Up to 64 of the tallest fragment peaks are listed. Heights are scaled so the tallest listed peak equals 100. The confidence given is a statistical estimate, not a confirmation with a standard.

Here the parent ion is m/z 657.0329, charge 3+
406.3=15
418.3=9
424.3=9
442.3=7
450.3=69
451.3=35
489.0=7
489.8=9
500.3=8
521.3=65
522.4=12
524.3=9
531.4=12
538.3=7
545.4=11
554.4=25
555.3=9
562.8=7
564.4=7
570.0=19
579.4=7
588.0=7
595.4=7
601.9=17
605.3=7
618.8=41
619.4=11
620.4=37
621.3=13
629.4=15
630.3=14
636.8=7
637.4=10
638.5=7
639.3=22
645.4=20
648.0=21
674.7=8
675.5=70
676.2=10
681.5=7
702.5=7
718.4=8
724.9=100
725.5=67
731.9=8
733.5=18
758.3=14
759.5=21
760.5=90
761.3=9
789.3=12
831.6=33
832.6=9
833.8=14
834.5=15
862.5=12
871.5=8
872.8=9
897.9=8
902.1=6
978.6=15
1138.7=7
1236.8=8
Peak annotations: {"b10^2": 724.9, "b4 or b11^2": 760.5, "b9^2": 675.5, "y3": 450.3, "y4": 521.3, "b8^2": 618.8, "y5": 620.4, "b5": 831.6, "b7^2": 554.4, "b3": 645.4, "y9^2": 570.0, "y6": 733.5, "b6": 978.6, "y5 M+1": 621.3, "b2": 531.4, "y4 M+1": 522.4, "y7": 862.5, "b7-H2O^2": 545.4, "b5 M+1": 832.6, "b1": 418.3, "b8": 1236.8, "y10^2": 605.3, "y9": 1138.7}
Suggested sequence: [TMTpro]-LLNN[Deamidated]AFEELVAFQR (85%); [TMTpro]-LLN[Deamidated]NAFEELVAFQR (5%)
Modifications: a TMTpro tag on the N-terminus and deamidation on N4; Theoretical neutral mass: 1968.0641 Da; Bonds covered: 11 of 13; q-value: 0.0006; Protein: DNA replication licensing factor MCM3 (MCM3, P25205); Position in protein: 65-78; Organism: Homo sapiens; Residues the ladder does not order: F12-R14

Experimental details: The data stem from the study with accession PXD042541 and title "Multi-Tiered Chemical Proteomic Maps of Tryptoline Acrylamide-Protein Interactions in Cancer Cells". This one is from Homo sapiens. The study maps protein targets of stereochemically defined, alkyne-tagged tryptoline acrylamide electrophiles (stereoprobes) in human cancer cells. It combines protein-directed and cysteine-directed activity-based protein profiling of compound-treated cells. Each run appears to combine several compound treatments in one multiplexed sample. Experimental condition: strain: Ramos; material: cells. Proteins were cut into peptides with trypsin. MS2 fragmentation method: CID. Fragment tolerance: 0.5 m/z.